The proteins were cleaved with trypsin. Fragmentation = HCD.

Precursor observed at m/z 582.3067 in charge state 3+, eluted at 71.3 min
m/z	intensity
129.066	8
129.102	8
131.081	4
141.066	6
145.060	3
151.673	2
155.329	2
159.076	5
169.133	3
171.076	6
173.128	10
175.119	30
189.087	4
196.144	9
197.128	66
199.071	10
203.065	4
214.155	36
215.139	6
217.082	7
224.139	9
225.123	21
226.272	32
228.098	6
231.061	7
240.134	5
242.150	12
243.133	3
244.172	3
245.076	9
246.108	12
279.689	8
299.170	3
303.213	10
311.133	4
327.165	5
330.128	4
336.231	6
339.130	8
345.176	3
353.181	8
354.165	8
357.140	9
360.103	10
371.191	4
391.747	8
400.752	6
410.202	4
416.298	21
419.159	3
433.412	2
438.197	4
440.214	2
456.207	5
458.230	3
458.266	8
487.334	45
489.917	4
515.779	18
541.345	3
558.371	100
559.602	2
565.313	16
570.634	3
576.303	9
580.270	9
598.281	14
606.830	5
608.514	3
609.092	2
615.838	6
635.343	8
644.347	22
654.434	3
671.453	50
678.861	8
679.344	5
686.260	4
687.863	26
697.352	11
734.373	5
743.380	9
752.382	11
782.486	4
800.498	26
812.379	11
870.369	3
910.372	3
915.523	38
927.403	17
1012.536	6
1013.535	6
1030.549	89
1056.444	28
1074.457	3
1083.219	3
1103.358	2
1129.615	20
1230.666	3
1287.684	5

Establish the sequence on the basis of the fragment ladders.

Precursor (3+) at m/z 582.3067: neutral mass 1743.898 Da.

Reading from the C-terminal end, the y series starts at water plus a proton (19.018):
y1 175.119: +156.101 = R
y2 303.213: +128.094 = K
y3 416.298: +113.085 = L/I
y4 487.334: +71.036 = A
y5 558.371: +71.037 = A
y6 671.453: +113.082 = L/I
y7 800.498: +129.045 = E
y8 915.523: +115.025 = D
y9 1030.549: +115.026 = D
y10 1129.615: +99.066 = V
y11 1230.666: +101.051 = T
y12 1287.684: +57.018 = G
The whole peptide (MH+) lies 457.22 above the last y ion, matching a gap of unknown composition

b-ion series, N-terminus onward, starting at 1.007 (a proton):
b2 242.150: +241.143 = a gap consistent with L/I + Q
b3 371.191: +129.041 = E
b? 1074.457: +703.266 = a gap of unknown composition

Between the cleavages of b 371.191 and y 1287.684, by the precursor mass: 87.04 = S

So far the sequence reads (241.143 Da)ESGTVDDELAALKR, with masses in place of the unread parts. Leu and Ile weigh the same, so both are written L.

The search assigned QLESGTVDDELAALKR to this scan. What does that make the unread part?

The gap of 241.143 is QL, calculated 241.143.
Calculated mass 1743.900 Da; observed 1743.898 Da.

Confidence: almost certain
Assignments: 558.371 -> y_5, 1030.549 -> y_9, 671.453 -> y_6, 487.334 -> y_4, 915.523 -> y_8, 214.155 -> a_2, 175.119 -> y_1, 1056.444 -> b_10-H2O, 687.863 -> y_13++, 800.498 -> y_7, 644.347 -> y_12++, 225.123 -> b_2-NH3, 416.298 -> y_3, 1129.615 -> y_10, 515.779 -> y_9++, 927.403 -> b_9-H2O, 565.313 -> y_10++, 598.281 -> b_6-H2O, 242.150 -> b_2, 246.108 -> internal SGT, 697.352 -> b_7-H2O, 752.382 -> y_14++, 812.379 -> b_8-H2O, 199.071 -> internal ES-H2O, 303.213 -> y_2, 360.103 -> internal DDE, 743.380 -> y_14-H2O++, 224.139 -> b_2-H2O, 576.303 -> prec-H2O+++, 245.076 -> internal DE, 279.689 -> y_5++, 635.343 -> y_12-H2O++, 458.266 -> y_8++, 391.747 -> y_7-H2O++, 678.861 -> y_13-H2O++, 354.165 -> b_3-NH3, 353.181 -> b_3-H2O, 217.082 -> internal ES, 231.061 -> internal DD, 228.098 -> internal SGT-H2O, 336.231 -> y_6++, 141.066 -> internal GT-H2O, 615.838 -> y_11++, 1013.535 -> y_9-H2O M+1, 215.139 -> internal LE-CO, 400.752 -> y_7++, 1012.536 -> y_9-H2O, 606.830 -> y_11-H2O++, 159.076 -> internal GT, 679.344 -> y_13-NH3++, 1287.684 -> y_12, 131.081 -> internal GT-CO, 371.191 -> b_3, 203.065 -> internal DD-CO, 189.087 -> internal ES-CO, 782.486 -> y_7-H2O, 330.128 -> internal VDD, 1074.457 -> b_10, 244.172 -> y_4++, 243.133 -> internal LE, 145.060 -> internal SG, 654.434 -> y_6-NH3, 541.345 -> y_5-NH3, 345.176 -> internal SGTV, 1230.666 -> y_11, 440.214 -> b_4-H2O